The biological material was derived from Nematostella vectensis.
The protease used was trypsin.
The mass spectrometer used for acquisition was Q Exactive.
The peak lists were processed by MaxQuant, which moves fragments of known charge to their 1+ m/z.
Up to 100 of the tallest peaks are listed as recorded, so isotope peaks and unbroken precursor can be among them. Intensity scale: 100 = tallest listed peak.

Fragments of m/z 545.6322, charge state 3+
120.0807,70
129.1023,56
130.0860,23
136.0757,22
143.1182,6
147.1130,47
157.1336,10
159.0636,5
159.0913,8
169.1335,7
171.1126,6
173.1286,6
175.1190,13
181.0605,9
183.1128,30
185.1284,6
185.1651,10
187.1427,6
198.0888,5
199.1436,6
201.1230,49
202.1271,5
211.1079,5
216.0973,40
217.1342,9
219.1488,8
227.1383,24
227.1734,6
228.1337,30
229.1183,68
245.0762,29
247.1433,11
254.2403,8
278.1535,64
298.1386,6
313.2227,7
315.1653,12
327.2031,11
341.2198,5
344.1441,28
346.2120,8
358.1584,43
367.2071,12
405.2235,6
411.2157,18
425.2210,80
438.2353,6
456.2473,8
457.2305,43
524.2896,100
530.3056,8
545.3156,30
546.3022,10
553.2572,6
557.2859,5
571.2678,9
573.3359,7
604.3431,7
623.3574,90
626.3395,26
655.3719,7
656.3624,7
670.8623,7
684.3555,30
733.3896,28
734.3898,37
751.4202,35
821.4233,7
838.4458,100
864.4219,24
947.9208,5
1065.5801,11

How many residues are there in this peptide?
15 amino acid residues.

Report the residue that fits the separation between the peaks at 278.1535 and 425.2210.
The observed gap, 147.0675, agrees with the residue mass of phenylalanine (F), 147.0684.

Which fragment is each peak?
120.0807	imm. F
129.1023	y1-18
130.0860	y1-17
143.1182	int. LG-28
147.1130	y1
171.1126	int. LG
198.0888	int. SQ-18
199.1436	int. VV
201.1230	a2
202.1271	a2 isotope
211.1079	b2-18
216.0973	int. SQ
219.1488	int. VF-28
228.1337	int. QV
229.1183	b2
245.0762	int. DE
247.1433	int. VF
278.1535	y2
315.1653	int. SQV
327.2031	int. QVV
341.2198	int. LGGL
344.1441	int. DEV
346.2120	int. VVF
358.1584	b3
411.2157	y7-17(2+)
425.2210	y3
457.2305	b4
524.2896	y4
623.3574	y5
656.3624	a7
684.3555	b7
734.3898	y6-17
751.4202	y6
821.4233	y7-17
838.4458	y7
1065.5801	y10

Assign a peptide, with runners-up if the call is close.
1. LDEVLGGLSQVVFMK 99%

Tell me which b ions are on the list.
b2, b3, b4 and b7.

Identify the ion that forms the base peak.
mz=838.4458; ion=y7; description=the last 7 residues (SQVVFMK), charge 1+